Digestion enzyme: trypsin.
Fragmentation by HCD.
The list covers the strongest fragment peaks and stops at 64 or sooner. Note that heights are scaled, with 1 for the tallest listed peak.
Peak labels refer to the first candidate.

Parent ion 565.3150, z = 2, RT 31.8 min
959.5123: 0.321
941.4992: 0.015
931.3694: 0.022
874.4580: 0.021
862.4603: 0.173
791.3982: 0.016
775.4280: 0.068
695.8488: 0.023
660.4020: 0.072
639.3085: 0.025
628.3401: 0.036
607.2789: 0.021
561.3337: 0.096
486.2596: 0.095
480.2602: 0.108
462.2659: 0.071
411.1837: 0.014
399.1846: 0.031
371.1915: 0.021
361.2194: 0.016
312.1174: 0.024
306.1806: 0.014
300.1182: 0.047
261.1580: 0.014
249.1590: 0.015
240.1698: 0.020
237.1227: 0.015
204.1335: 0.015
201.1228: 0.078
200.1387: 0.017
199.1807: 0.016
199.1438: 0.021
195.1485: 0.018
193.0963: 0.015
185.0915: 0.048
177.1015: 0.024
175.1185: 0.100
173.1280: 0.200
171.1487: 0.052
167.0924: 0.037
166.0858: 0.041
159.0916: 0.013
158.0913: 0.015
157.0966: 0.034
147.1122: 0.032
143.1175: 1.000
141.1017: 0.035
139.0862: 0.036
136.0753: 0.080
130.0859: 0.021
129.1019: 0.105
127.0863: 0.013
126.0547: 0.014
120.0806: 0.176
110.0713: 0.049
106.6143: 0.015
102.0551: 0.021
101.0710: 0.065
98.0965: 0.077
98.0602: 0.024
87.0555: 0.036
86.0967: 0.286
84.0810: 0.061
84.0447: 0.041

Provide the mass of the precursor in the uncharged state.
Computed: 1128.615 Da. Method: (m/z − 1.00728) × 2.

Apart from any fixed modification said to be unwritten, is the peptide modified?
Yes, it carries carbamidomethylation on the N-terminus.

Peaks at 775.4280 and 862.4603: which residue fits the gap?
A residue mass of 87.0320, that of serine (S), matches the observed gap of 87.0323.

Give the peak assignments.
86.0967 is imm L/I | 143.1175 is a1 | 157.0966 is int PS-CO | 158.0913 is y1-NH3 | 171.1487 is int VV-CO | 173.1280 is int VT-CO | 175.1185 is y1 | 185.0915 is int PS | 199.1438 is int VV | 201.1228 is int VT | 240.1698 is a2 | 300.1182 is int PSD | 361.2194 is y3 | 399.1846 is int PSDV | 462.2659 is y4 | 480.2602 is y9^2 | 561.3337 is y5 | 660.4020 is y6 | 775.4280 is y7 | 862.4603 is y8 | 941.4992 is y9-H2O | 959.5123 is y9

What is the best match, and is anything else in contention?
[Carbamidomethyl]-LPSDVVTSVR, 90%

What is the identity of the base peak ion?
Ion: a1. m/z: 143.1175. Corresponds to the first residue (L), charge 1+, minus CO.

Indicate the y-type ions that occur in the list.
y1, y3, y4, y5, y6, y7, y8 and y9.